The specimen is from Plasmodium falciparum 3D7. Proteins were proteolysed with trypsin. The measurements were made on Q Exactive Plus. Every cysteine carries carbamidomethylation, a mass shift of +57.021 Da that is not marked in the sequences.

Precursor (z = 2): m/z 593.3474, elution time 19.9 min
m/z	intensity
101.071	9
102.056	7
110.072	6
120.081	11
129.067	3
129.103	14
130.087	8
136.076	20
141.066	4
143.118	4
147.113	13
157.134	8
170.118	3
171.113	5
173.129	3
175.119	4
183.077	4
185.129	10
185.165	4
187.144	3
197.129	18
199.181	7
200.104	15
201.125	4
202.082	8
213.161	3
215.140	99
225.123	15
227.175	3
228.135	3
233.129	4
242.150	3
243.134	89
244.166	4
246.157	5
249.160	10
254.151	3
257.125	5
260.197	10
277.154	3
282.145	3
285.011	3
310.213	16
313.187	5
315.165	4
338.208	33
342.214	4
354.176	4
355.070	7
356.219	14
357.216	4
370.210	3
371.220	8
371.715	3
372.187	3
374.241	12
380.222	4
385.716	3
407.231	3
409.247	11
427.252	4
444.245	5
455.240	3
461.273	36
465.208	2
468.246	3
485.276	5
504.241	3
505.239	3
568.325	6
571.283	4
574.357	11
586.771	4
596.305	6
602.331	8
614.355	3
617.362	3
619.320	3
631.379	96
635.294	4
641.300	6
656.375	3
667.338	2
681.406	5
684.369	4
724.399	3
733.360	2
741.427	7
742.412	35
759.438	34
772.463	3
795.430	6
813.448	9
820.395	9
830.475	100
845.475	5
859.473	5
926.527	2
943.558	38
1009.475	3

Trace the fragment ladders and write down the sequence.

Precursor: m/z 593.3474; charge: 2+; neutral mass: 1184.680 Da.

y ladder, read from the C-terminal end, beginning with water plus a proton (19.018):
y1 147.113: +128.095 = K
y2 260.197: +113.084 = L/I
y3 374.241: +114.044 = N
y4 461.273: +87.032 = S
y5 574.357: +113.084 = L/I
y6 631.379: +57.022 = G
y7 759.438: +128.059 = Q
y8 830.475: +71.037 = A
y9 943.558: +113.083 = L/I
Going from the last y ion to the whole peptide (MH+): 242.13 = possibly E + L/I, or K + N

b series from the N-terminal end, starting value H+ (1.007):
b2 243.134: +242.127 = possibly E + L/I, or K + N
b3 356.219: +113.085 = L/I
b4 427.252: +71.033 = A

Combined: (242.127 Da)LAQGLSNLK. These steps give only the mass of each gap. Mass does not tell L from I, so L stands for either.

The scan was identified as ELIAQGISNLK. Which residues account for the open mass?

242.127 = EL (calculated 242.127)
Peptide mass: 1184.676 Da (calculated).

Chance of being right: 0.99
Identified fragments: 830.475 y8+, 215.140 a2+, 631.379 y6+, 243.134 b2+, 943.558 y9+, 461.273 y4+, 742.412 y7-NH3+, 759.438 y7+, 338.208 b3-H2O+, 225.123 b2-H2O+, 200.104 AQ internal, 356.219 b3+, 129.103 y1-H2O+, 147.113 y1+, 374.241 y3+, 574.357 y5+, 409.247 b4-H2O+, 185.129 IA internal, 260.197 y2+, 813.448 y8-NH3+, 101.071 imm Q, 130.087 y1-NH3+, 202.082 SN internal, 157.134 IA-CO internal, 371.220 y7-H2O++, 199.181 LI-CO internal, 741.427 y7-H2O+, 102.056 a1+, 795.430 b8-NH3+, 313.187 IAQ internal, 171.113 GI internal, 444.245 y4-NH3+, 257.125 AQG internal, 357.216 y3-NH3+, 427.252 b4+, 143.118 GI-CO internal, 315.165 ISN internal, 380.222 y7++, 201.125 IS internal, 227.175 LI internal, 370.210 IAQG internal, 614.355 y6-NH3+, 228.135 NL internal, 372.187 GISN internal, 173.129 IS-CO internal, 407.231 y8-NH3++, 926.527 y9-NH3+